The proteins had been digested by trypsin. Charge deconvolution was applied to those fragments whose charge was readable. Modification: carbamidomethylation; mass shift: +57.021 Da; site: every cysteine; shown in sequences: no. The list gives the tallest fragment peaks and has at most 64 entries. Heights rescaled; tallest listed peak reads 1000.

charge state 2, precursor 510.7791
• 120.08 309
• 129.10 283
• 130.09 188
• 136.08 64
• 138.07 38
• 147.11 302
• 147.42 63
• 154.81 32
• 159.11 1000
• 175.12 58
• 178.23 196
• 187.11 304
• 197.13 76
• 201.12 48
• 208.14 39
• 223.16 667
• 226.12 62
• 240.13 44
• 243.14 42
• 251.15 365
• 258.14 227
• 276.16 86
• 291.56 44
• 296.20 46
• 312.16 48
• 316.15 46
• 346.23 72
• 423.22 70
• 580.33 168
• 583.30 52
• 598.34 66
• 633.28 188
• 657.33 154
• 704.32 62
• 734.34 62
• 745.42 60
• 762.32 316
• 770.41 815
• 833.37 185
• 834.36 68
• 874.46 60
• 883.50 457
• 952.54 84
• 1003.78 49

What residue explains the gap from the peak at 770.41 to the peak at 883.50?
Gap 113.09: leucine or isoleucine (L/I), residue mass 113.08.

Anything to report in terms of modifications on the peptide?
None.

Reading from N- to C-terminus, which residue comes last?
Lysine, written K.

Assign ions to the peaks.
147.11 -> y1 +K; 276.16 -> y2 +E; 423.22 -> y3 +F; 657.33 -> y5 +SF; 770.41 -> y6 +L; 883.50 -> y7 +I; 251.15 -> b2 +HI; 598.34 -> b5 +LSF; 874.46 -> b7 +FE; 129.10 -> y1-H2O; 130.09 -> y1-NH3; 258.14 -> y2-H2O; 346.23 -> b3-H2O; 580.33 -> b5-H2O; 223.16 -> a2; 201.12 -> int(LS); 120.08 -> F immonium

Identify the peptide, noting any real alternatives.
HILSFFEK
Confidence: near certain

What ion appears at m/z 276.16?
The signal at m/z 276.16 is annotated y2: the last 2 residues (EK), charge 1+.

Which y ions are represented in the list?
y1, y2, y3, y5, y6 and y7.

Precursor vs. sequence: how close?
Theoretical m/z 510.7793; mass error -0.4 ppm.